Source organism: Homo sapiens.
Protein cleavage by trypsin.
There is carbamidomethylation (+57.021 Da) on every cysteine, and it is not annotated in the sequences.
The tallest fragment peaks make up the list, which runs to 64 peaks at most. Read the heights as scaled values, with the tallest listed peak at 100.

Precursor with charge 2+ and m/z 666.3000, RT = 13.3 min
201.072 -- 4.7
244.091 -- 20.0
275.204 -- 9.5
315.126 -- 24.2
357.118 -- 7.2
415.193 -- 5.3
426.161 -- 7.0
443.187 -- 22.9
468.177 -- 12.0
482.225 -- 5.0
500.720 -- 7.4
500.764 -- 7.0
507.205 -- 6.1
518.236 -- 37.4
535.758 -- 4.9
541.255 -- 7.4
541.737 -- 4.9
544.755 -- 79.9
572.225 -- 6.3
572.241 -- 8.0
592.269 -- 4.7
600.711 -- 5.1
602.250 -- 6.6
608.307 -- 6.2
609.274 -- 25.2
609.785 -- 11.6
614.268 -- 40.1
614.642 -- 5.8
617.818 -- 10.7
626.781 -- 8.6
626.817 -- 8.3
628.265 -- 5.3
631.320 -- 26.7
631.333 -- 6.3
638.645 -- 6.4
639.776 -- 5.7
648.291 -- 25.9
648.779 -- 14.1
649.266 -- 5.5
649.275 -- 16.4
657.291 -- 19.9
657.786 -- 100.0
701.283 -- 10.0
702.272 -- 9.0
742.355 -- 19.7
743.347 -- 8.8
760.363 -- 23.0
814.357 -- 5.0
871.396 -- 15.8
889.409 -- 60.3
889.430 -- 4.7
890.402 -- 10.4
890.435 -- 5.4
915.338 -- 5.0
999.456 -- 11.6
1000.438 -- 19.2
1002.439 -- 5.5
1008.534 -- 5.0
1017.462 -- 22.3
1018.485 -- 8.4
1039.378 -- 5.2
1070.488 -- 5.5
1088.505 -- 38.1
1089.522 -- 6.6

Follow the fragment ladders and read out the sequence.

The precursor is at m/z 666.3000, its charge is 2+, and its neutral mass is 1330.585 Da.

y fragments, read from the C-terminus, starting with one water and one proton (19.018):
y2 275.204: +256.186 = a gap consistent with K + K
y3 518.236: +243.032 = Y(+79.97)
y4 631.320: +113.084 = L/I
y5 760.363: +129.043 = E
y6 889.409: +129.046 = E
y7 1017.462: +128.053 = Q
y8 1088.505: +71.043 = A
Last y ion to whole peptide (MH+): 243.09 = a gap, perhaps D + Q, or E + N, or G + W

Reading the b ions from the N-terminus, with a proton (1.007) as the start:
b2 244.091: +243.084 = a gap, perhaps D + Q, or E + N, or G + W
b3 315.126: +71.035 = A
b4 443.187: +128.061 = Q
b5 572.225: +129.038 = E
b6 701.283: +129.058 = E
b7 814.357: +113.074 = L/I
MH+ less water exceeds the last b ion by 499.23, corresponding to a gap (residues unknown)

Reading, N- to C-terminus: [gap 243.084]AQEELY(+79.97)[gap 256.186] (unresolved stretches are given as masses). Any L could be I.

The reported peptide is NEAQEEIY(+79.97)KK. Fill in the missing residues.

243.084 = NE (calculated 243.086)
256.186 = KK (calculated 256.190)
Whole peptide: calculated 1330.581 Da, measured 1330.585.

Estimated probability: 99%
Peak annotations:
m/z 657.786: parent-NH3^2
m/z 544.755: y8^2
m/z 889.409: y6
m/z 1088.505: y8
m/z 518.236: y3
m/z 631.320: y4
m/z 609.274: y9^2
m/z 315.126: b3
m/z 760.363: y5
m/z 443.187: b4
m/z 1017.462: y7
m/z 244.091: b2
m/z 657.291: parent-H2O^2
m/z 742.355: y5-H2O
m/z 1000.438: y7-NH3
m/z 871.396: y6-H2O
m/z 999.456: y7-H2O
m/z 701.283: b6
m/z 275.204: y2
m/z 743.347: y5-NH3
m/z 500.720: y7-NH3^2
m/z 357.118: int(IY(+79.97))
m/z 426.161: b4-NH3
m/z 572.225: b5
m/z 1070.488: y8-H2O
m/z 415.193: a4
m/z 1039.378: b8-H2O
m/z 814.357: b7